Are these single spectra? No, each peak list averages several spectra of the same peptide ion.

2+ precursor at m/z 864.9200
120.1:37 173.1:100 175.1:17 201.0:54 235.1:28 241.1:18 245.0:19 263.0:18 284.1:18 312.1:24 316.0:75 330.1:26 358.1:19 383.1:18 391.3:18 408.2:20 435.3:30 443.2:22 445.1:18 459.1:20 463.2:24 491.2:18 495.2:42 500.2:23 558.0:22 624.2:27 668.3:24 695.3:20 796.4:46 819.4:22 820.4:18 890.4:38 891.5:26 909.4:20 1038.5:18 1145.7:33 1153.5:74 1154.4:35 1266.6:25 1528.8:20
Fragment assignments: y3 +NFK (408.2) | y4 +S (495.2) | y5 +E (624.2) | y6 +A (695.3) | y7 +T (796.4) | y8 +I (909.4) | y9 +E (1038.5) | y10 +D (1153.5) | y11 +I (1266.6) | y13 +DF (1528.8) | b2 +TV (201.0) | b3 +D (316.0) | b4 +F (463.2) | b4-H2O (445.1) | a2 (173.1) | a4 (435.3) | immonium F (120.1) | y10 M+1 (1154.4)
First choice: TVDFIDEITAESNFK, secure
Formula: C77H117N17O28; Monoisotopic mass: 1727.8254 Da; Cleavages seen: 11 of 14

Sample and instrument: Species: Zea mays. Fragmented using HCD. Fragment m/z values are accurate only to about 0.5.